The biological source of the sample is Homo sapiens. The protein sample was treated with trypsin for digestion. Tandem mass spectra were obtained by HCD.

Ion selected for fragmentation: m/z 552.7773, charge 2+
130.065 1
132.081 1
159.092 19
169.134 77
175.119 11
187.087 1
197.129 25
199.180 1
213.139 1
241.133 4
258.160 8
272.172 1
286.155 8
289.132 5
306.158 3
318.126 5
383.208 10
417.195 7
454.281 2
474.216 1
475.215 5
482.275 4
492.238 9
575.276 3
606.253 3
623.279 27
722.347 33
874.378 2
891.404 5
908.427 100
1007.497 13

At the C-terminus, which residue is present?
Arginine [R].

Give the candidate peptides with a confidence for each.
PVWVMWMR, 0.99

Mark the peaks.
908.427 y6 | 169.134 a2 | 722.347 y5 | 623.279 y4 | 197.129 b2 | 159.092 imm(W) | 1007.497 y7 | 175.119 y1 | 383.208 b3 | 492.238 y3 | 286.155 internal VW | 258.160 internal VW-CO | 417.195 internal WVM | 318.126 internal MW | 289.132 y2-NH3 | 475.215 y3-NH3 | 891.404 y6-NH3 | 482.275 b4 | 306.158 y2 | 606.253 y4-NH3 | 454.281 a4

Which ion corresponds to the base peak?
That peak, m/z 908.427, is y6: the last 6 residues (WVMWMR), charge 1+.